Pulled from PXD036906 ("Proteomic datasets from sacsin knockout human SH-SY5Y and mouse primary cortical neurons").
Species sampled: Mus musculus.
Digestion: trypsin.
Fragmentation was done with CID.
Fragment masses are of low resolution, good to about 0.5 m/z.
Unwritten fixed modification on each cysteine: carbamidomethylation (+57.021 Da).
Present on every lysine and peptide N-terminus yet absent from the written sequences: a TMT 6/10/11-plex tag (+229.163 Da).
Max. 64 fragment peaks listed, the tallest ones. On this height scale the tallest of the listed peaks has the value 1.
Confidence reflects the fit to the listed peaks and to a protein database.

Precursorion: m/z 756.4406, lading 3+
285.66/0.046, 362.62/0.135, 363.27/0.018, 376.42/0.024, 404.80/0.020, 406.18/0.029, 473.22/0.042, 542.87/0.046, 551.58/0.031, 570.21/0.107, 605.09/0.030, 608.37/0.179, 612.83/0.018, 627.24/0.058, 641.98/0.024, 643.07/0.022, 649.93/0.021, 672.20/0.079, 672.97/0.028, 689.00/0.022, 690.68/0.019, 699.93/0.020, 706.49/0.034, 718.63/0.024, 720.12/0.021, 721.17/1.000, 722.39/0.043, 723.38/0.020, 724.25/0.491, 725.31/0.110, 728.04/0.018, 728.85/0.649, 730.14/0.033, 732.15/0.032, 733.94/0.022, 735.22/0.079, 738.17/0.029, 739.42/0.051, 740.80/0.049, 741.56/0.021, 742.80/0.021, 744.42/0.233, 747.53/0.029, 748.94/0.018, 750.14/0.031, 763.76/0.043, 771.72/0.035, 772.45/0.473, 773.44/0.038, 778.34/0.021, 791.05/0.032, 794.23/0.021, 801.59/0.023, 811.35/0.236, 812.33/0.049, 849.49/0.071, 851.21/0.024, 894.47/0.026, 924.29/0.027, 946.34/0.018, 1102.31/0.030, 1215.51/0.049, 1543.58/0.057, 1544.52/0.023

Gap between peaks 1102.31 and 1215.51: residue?
The observed gap, 113.20, agrees with the residue mass of leucine or isoleucine (L/I), 113.08.

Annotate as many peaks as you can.
473.22: y(2) +PK
570.21: y(3) +P
285.66: y(3)^2+
627.24: y(4) +G
724.25: y(5) +P
362.62: y(5)^2+
811.35: y(6) +S
406.18: y(6)^2+
924.29: y(7) +I
1102.31: b(8)
551.58: b(8)^2+
1215.51: b(9) +L
608.37: b(9)^2+
672.20: b(10)^2+ +Q
728.85: b(11)^2+ +I
1543.58: b(12) +S
772.45: b(12)^2+
849.49: b(14)^2+ +PG
725.31: y(5) isotope
812.33: y(6) isotope
1544.52: b(12) isotope

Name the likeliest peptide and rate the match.
IMETSPTLLQISPGPPK [near certain, 99%]

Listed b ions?
b8, b9, b10, b11, b12 and b14.

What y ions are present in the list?
y2, y3, y4, y5, y6 and y7.